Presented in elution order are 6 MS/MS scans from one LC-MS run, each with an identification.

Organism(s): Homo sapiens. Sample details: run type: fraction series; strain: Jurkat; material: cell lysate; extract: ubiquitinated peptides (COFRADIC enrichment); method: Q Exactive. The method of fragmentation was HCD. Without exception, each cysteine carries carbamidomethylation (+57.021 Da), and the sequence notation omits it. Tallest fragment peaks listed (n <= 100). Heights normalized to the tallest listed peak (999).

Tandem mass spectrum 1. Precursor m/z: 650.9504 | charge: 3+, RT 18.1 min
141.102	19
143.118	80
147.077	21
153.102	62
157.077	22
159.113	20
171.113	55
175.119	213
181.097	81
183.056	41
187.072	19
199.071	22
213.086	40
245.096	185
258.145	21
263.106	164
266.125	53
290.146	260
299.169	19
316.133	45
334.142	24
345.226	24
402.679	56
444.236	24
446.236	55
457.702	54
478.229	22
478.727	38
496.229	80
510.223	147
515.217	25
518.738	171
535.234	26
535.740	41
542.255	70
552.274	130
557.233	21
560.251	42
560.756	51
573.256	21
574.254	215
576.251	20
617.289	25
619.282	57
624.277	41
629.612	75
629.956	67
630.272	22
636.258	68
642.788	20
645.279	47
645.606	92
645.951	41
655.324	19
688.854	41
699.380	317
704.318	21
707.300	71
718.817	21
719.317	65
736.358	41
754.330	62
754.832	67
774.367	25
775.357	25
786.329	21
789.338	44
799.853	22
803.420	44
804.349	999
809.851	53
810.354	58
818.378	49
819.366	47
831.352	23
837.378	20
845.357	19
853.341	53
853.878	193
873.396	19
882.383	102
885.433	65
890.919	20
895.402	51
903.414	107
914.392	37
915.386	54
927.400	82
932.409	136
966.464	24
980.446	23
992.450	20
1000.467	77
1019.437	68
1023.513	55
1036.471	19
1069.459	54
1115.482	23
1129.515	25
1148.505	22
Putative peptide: PM[Oxidation]AQAGFYHQPASSGDDR
Match probability: 99%
Explained peaks: 804.349: y8+, 290.146: y2+, 574.254: b10++, 175.119: y1+, 853.878: y16++, 245.096: b2+, 510.223: b9++, 932.409: y9+, 882.383: b8+, 927.400: y17++, 181.097: b2-CH4SO+, 707.300: y7+, 1019.437: b9+, 636.258: y6+, 754.832: y14++ iso1, 719.317: b7+, 754.330: y14++, 810.354: y15-NH3++ iso1, 402.679: y8++, 1069.459: y10+, 915.386: y9-NH3+, 457.702: y9-H2O++, 266.125: internal HQ, 809.851: y15-NH3++, 895.402: y17-CH4SO++, 818.378: b8-CH4SO+, 645.279: precursor-NH3+++, 316.133: b3+, 914.392: y9-H2O+, 535.234: y10++, 831.352: b16++, 786.329: y8-H2O+, 718.817: y13++, 655.324: b7-CH4SO+, 845.357: y16-NH3++

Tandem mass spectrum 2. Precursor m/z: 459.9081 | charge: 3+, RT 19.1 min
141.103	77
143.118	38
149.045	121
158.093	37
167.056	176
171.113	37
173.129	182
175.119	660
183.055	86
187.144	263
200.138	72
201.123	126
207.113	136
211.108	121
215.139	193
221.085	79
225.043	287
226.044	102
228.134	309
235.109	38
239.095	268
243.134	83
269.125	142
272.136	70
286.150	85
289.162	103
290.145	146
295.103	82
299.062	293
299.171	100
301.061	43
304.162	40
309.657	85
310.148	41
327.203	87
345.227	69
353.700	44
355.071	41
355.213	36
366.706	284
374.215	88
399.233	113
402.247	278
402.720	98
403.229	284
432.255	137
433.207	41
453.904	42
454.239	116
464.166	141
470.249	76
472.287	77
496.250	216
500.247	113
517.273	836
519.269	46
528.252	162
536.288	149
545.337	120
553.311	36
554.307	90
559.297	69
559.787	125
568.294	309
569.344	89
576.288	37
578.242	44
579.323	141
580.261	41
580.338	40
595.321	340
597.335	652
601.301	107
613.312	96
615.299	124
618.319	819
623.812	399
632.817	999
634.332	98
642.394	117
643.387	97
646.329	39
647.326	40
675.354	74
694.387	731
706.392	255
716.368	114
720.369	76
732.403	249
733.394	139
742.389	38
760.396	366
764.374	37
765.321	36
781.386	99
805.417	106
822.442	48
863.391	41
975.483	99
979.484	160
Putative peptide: IERPTYTNLN[Deamidated]R
Match probability: 85%
Not ruled out: IERPTYTN[Deamidated]LNR, 10%
Explained peaks under the best match: 632.817: y10++, 517.273: y4+, 618.319: y5+, 175.119: y1+, 597.335: b5+, 623.812: y10-H2O++, 760.396: b6+, 568.294: y9++, 228.134: internal NL, 403.229: y3+, 732.403: a6+, 215.139: a2+, 979.484: y8+, 290.145: y2+, 579.323: b5-H2O+, 559.787: y9-NH3++, 454.239: precursor-NH3+++, 399.233: b3+, 500.247: y4-NH3+, 601.301: y5-NH3+, 299.171: b5++, 781.386: y6+, 975.483: b8+, 569.344: a5+, 286.150: internal ER, 243.134: b2+, 200.138: internal NL-CO, 272.136: y2-H2O+, 559.297: y9-H2O++, 453.904: precursor-H2O+++, 433.207: y7-NH3++, 742.389: b6-H2O+, 158.093: y1-NH3+

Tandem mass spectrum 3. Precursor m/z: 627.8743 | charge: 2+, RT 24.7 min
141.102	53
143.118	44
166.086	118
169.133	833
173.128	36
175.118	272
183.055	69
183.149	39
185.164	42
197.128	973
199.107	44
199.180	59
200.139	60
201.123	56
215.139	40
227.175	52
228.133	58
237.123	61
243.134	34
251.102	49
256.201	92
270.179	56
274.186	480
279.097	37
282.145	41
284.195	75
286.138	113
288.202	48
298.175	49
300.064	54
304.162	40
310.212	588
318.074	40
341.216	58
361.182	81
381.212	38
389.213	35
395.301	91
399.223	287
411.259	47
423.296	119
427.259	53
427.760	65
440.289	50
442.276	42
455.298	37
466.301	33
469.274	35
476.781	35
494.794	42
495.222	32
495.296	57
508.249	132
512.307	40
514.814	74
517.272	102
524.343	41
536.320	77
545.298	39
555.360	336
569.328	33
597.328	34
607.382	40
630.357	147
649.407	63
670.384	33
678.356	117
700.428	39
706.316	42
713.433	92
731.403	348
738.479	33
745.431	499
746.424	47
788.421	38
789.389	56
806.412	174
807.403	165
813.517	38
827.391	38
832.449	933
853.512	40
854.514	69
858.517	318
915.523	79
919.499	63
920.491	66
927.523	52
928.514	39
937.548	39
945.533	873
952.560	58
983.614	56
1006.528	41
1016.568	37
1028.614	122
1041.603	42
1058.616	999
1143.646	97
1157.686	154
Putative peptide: PVILTTIQDVR
Match probability: 99%
Explained peaks: 1058.616: y9+, 197.128: b2+, 832.449: y7+, 945.533: y8+, 169.133: a2+, 310.212: b3+, 274.186: y2+, 731.403: y6+, 175.118: y1+, 1157.686: y10+, 630.357: y5+, 423.296: b4+, 517.272: y4+, 395.301: a4+, 199.180: internal IL-CO, 227.175: internal IL, 927.523: y8-H2O+, 524.343: b5+, 607.382: b6-H2O+, 215.139: internal LT, 928.514: y8-NH3+, 389.213: y3+, 738.479: b7+

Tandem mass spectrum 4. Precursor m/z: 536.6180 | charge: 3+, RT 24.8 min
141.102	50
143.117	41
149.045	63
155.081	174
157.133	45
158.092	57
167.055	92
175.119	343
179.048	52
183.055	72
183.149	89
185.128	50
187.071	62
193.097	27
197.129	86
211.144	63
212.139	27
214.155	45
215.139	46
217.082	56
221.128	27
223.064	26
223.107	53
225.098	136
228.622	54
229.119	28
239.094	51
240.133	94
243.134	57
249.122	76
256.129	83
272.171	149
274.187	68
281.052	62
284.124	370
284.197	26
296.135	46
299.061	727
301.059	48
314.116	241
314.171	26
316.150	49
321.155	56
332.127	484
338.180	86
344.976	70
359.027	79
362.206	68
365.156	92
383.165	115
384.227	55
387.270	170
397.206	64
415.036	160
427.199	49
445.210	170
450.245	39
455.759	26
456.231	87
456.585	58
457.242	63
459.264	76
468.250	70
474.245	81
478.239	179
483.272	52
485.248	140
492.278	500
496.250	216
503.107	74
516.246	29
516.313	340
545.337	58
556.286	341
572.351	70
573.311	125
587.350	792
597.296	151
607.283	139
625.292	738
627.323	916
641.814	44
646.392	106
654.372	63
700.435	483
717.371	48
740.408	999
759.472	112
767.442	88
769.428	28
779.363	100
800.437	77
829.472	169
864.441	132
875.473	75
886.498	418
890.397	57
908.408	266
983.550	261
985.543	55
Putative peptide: HSASLEPGELAELVR
Match probability: 99%
Explained peaks: 587.350: y5+, 625.292: b6+, 492.278: y9++, 700.435: y6+, 886.498: y8+, 284.124: internal EPG, 175.119: y1+, 516.313: y4+, 908.408: b9+, 983.550: y9+, 496.250: b5+, 478.239: b5-H2O+, 387.270: y3+, 829.472: y7+, 597.296: a6+, 607.283: b6-H2O+, 225.098: b2+, 383.165: b4+, 779.363: b8+, 365.156: b4-H2O+, 274.187: y2+, 397.206: internal LEPG, 158.092: y1-NH3+, 890.397: b9-H2O+, 483.272: y9-H2O++, 717.371: b14++, 296.135: b3+, 314.171: internal ELA

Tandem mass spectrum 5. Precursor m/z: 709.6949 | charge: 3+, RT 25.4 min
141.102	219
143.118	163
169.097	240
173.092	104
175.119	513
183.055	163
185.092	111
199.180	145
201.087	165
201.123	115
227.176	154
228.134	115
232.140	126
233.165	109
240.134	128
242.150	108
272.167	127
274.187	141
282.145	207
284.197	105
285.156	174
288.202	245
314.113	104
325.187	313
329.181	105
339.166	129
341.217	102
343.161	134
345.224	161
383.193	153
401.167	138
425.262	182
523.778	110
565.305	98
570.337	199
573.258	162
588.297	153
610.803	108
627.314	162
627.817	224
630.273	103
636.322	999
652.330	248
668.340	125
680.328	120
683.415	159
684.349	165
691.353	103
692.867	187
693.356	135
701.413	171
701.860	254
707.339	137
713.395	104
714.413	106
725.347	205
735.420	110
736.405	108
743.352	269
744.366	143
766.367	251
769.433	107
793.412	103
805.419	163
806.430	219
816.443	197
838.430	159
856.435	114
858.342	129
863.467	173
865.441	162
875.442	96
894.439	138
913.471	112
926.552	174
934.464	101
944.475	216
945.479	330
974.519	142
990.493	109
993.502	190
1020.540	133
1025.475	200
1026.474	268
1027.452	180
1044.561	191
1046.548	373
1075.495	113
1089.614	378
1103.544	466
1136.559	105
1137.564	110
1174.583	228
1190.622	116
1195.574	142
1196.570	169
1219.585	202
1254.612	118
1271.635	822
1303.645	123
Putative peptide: [Acetyl]-ATKGDDLLPAGTEDYIHIR
Match probability: 98%
Explained peaks: 636.322: y11++, 1271.635: y11+, 175.119: y1+, 1103.544: y9+, 945.479: y7+, 325.187: b3-H2O+, 743.352: b7+, 288.202: y2+, 1174.583: y10+, 627.817: y11-NH3++, 725.347: b7-H2O+, 816.443: y6+, 692.867: y12++, 425.262: y3+, 701.413: y5+, 684.349: y12-NH3++, 627.314: y11-H2O++, 838.430: b8-H2O+, 383.193: b4-NH3+, 401.167: internal GDDL, 1254.612: y11-NH3+, 856.435: b8+, 630.273: b6+

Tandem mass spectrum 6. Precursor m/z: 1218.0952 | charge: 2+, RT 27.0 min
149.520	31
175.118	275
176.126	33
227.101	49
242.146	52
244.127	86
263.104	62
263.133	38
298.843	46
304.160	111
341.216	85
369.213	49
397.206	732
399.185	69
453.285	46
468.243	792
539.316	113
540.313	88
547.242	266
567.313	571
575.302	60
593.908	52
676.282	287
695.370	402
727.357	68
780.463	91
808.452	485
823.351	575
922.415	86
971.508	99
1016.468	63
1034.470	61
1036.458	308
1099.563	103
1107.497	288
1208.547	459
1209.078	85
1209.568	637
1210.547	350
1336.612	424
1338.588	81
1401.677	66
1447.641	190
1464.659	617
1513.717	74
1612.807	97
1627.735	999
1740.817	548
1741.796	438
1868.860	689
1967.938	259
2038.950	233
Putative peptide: [Acetyl]-PEKAVQLYQQTANVFENEER
Match probability: 99%
Explained peaks: 1627.735: y13+, 468.243: b4+, 397.206: b3+, 1868.860: y15+, 1209.568: precursor-NH3++, 1464.659: y12+, 823.351: y6+, 567.313: b5+, 1740.817: y14+, 808.452: b7+, 1208.547: y10+, 1336.612: y11+, 695.370: b6+, 1036.458: y8+, 1107.497: y9+, 676.282: y5+, 175.118: y1+, 547.242: y4+, 1967.938: y16+, 2038.950: y17+, 1447.641: y12-NH3+, 539.316: a5+, 304.160: y2+, 1099.563: b9+, 971.508: b8+, 1612.807: b14+, 922.415: y7+, 341.216: internal VQL, 1209.078: precursor-H2O++, 242.146: internal QL, 369.213: a3+